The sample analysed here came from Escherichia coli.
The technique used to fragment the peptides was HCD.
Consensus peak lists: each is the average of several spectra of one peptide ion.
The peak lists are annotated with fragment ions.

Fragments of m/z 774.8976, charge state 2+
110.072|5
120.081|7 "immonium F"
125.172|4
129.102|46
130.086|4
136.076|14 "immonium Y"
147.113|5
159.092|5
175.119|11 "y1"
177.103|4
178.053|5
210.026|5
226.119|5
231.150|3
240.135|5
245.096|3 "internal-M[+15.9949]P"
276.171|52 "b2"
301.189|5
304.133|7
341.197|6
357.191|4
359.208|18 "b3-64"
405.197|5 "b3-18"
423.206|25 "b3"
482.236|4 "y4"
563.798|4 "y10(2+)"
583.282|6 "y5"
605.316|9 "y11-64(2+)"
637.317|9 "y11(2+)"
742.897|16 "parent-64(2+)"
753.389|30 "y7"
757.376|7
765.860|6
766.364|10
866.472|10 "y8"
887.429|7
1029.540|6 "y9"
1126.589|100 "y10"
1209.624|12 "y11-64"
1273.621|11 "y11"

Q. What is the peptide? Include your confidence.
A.
1. FKM[+15.9949]PYIGLTGSYR - confident, 99%

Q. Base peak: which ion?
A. The peak at m/z 1126.589 is assigned to y10, which represents the last 10 residues (PYIGLTGSYR), charge 1+.

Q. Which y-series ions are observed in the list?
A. y1, y4, y5, y7, y8, y9, y10 and y11.